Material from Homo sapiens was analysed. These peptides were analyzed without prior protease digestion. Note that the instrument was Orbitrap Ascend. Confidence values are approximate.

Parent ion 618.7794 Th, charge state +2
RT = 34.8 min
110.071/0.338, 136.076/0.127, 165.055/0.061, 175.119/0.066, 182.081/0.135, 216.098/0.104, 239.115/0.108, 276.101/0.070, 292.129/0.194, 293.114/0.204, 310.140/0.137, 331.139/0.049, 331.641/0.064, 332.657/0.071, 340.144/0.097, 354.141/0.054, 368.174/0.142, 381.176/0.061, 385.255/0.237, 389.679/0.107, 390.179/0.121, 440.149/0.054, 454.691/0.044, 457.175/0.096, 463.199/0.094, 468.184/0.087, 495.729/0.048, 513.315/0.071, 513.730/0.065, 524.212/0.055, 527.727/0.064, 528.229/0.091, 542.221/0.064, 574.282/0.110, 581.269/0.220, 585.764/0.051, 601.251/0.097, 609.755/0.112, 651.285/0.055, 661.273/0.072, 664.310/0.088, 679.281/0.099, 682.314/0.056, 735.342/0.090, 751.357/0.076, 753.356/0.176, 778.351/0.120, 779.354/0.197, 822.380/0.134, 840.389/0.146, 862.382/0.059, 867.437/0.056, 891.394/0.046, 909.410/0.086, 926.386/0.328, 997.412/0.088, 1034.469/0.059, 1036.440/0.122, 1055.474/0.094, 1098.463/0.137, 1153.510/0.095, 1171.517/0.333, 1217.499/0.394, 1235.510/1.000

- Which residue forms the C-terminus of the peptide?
  The residue is tyrosine (Y).

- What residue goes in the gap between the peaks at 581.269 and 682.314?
  The gap amounts to 101.045; the matching residue is threonine (T) at residue mass 101.048.

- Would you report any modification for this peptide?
  Negative.

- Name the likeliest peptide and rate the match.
  HSDQITASSQY (confidence 0.99)

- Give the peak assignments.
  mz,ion
182.08,y1+
310.14,y2+
468.18,b4+
581.27,b5+
682.31,b6+
753.36,b7+
840.39,b8+
1055.47,b10+
292.13,y2-H2O+
293.11,y2-NH3+
751.36,y7-H2O+
664.31,b6-H2O+
332.66,b6-H2O++
735.34,b7-H2O+
368.17,b7-H2O++
822.38,b8-H2O+
909.41,b9-H2O+
110.07,immonium H
136.08,immonium Y

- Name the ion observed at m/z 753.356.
  The peak at m/z 753.356 is b7+: the first 7 residues (HSDQITA), charge 1+.

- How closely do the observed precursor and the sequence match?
  Using the theoretical m/z of 618.7782, one obtains an error of +1.9 ppm.

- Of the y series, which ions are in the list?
  y1 and y2.

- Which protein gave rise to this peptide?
  Neuropilin-1 (NRP1, O14786), residues 287 to 297.